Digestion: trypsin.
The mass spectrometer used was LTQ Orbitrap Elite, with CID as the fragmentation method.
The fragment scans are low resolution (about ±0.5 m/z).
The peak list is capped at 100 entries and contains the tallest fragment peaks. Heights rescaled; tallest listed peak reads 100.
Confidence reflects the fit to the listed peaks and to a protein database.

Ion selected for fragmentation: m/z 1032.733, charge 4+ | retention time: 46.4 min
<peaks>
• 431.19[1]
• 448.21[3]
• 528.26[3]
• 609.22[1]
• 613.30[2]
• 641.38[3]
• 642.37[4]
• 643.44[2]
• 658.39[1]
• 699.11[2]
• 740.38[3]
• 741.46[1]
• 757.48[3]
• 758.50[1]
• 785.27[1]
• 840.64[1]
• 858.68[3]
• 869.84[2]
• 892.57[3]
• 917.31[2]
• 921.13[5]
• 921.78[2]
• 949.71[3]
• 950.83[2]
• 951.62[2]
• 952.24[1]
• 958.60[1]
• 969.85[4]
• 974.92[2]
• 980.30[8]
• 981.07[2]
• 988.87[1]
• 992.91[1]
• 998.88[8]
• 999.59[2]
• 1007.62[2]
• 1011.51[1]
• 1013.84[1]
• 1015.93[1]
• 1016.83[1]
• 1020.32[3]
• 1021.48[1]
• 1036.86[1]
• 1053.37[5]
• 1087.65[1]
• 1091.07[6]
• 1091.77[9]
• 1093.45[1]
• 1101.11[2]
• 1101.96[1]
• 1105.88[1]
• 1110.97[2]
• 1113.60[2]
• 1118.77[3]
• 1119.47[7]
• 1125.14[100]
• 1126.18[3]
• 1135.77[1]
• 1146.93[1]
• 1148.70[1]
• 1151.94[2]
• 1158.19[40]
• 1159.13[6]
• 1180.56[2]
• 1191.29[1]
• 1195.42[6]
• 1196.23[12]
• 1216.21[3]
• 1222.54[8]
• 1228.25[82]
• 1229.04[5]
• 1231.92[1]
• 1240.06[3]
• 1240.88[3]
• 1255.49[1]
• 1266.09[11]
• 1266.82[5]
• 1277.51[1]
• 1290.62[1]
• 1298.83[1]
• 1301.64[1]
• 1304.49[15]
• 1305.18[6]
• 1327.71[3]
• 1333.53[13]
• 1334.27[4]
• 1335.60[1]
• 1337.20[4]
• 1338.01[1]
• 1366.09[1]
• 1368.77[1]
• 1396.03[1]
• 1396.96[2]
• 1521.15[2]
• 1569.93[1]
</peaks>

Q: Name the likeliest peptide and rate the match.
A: MSDNPLVTNYSGNEKYNEIGSVFGDFNKDSYPGLVEK, probability 98%

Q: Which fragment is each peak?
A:
448.21  b(4)
642.37  y(6)
643.44  y(6) iso1
740.38  b(7)-NH3
741.46  b(7)-NH3 iso1
757.48  b(7)
758.50  b(7) iso1
892.57  y(8)
951.62  y(17)²⁺
980.30  y(18)²⁺
1158.19  y(21)²⁺
1222.54  b(11)
1266.09  y(34)³⁺

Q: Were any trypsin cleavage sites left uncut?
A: It contains 2, located after K15 and K28.

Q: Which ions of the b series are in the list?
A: b4, b7 and b11.

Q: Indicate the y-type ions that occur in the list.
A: y6, y8, y17, y18, y21 and y34.